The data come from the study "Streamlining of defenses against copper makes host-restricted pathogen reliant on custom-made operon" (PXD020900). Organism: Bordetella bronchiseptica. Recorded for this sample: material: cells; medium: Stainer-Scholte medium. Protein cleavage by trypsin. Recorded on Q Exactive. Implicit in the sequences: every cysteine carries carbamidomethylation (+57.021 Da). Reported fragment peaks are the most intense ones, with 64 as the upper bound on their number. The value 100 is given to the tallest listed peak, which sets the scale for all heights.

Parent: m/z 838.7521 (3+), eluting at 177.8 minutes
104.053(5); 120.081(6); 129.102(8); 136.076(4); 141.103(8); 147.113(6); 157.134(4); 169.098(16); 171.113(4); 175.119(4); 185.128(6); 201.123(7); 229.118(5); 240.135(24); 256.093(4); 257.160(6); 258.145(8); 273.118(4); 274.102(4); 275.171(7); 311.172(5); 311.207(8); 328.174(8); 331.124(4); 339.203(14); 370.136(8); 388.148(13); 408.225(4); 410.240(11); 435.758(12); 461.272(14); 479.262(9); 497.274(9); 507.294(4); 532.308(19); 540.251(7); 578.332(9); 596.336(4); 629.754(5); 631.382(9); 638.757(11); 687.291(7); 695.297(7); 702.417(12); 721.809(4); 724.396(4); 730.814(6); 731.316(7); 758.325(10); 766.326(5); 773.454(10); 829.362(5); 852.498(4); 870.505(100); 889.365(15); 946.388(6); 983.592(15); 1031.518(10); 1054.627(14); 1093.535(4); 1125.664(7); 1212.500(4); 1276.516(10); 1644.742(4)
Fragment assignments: 147.113 y1 +K, 275.171 y2 +Q, 461.272 y4 +SV, 532.308 y5 +A, 631.382 y6 +V, 702.417 y7 +A, 773.454 y8 +A, 870.505 y9 +P, 435.758 y9^2, 983.592 y10 +L, 1054.627 y11 +A, 1125.664 y12 +A, 328.174 b4, 540.251 b6 +PD, 687.291 b7 +M(ox), 758.325 b8 +A, 889.365 b9 +M, 946.388 b10 +G, 1276.516 b14, 638.757 b14^2, 695.297 b15^2 +L, 730.814 b16^2 +A, 766.326 b17^2 +A, 1644.742 b18 +L, 129.102 y1-H2O, 257.160 y2-H2O, 258.145 y2-NH3, 852.498 y9-H2O, 1212.500 b14-CH4SO, 629.754 b14-H2O^2, 721.809 b16-H2O^2, 141.103 int PA-CO, 157.134 int LA-CO, 169.098 int PA, 171.113 int AV, 185.128 int LA, 201.123 int DL-CO, 229.118 int DL, 240.135 int PAA, 256.093 int GTD-H2O, 273.118 int GGGT, 274.102 int GTD, 331.124 int GGTD, 339.203 int PAAV, 410.240 int PAAVA, 497.274 int PAAVAS, 104.053 imm. M, 731.316 b16^2 M+1
Sequences that fit:
#1 GGGRPDM(ox)AMGGGTDLAALPAAVASVQK, probability 99%
Precursor mass error: -0.9 ppm | Matched intensity: 83% | Bond coverage: 18 of 26 | Protein match: Alanine--tRNA ligase (alaS, Q7WHL6) | Neutral mass: 2513.234 Da | Residues the ladder does not order: G1-R4, P5-D6, G11-D14, S24-V25